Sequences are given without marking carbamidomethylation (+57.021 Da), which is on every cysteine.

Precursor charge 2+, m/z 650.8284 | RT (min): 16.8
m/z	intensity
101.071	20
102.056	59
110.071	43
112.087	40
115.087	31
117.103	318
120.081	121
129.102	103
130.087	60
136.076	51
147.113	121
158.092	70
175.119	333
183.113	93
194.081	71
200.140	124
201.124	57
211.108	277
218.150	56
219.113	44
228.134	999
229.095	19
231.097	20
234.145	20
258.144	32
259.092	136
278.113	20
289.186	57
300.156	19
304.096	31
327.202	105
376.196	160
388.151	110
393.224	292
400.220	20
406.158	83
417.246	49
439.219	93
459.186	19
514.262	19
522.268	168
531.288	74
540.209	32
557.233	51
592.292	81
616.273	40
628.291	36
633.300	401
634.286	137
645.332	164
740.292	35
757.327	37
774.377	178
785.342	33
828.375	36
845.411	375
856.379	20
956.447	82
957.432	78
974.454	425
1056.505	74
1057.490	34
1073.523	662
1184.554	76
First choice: VQVEAENNQAAK
Confidence: 0.99
Formula: C53H89N17O21; Matched intensity: 59%; From protein: Teichoic acid ABC transporter ATP-binding protein (BKP66_07995, A0AAP7N8Z4); Order not shown by the fragments: V1-Q2
Peaks accounted for: 228.134 b2 | 1073.523 y10 | 974.454 y9 | 845.411 y8 | 211.108 b2-NH3 | 774.377 y7 | 645.332 y6 | 200.140 a2 | 147.113 y1 | 327.202 b3 | 129.102 y1-H2O | 439.219 b4-NH3 | 956.447 y9-H2O | 592.292 y11-H2O^2+ | 957.432 y9-NH3 | 1184.554 y11-NH3 | 1056.505 y10-NH3 | 531.288 y5 | 130.087 y1-NH3 | 102.056 imm E | 201.124 y2-NH3 | 289.186 y3 | 218.150 y2 | 417.246 y4 | 400.220 y4-NH3 | 101.071 imm Q | 514.262 y5-NH3 | 300.156 int. VEA | 229.095 int. NN

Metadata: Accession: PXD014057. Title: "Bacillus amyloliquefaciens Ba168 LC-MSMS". The sample comes from Bacillus amyloliquefaciens. The sample: strain: Ba168 (CGMCC 6462); material: culture supernatant proteins; medium: inorganic nitrogen medium (glucose, ammonium sulfate); time: 72 h; extract: ammonium sulfate precipitate, tryptic digest. enzyme=trypsin. These spectra were measured on Q Exactive.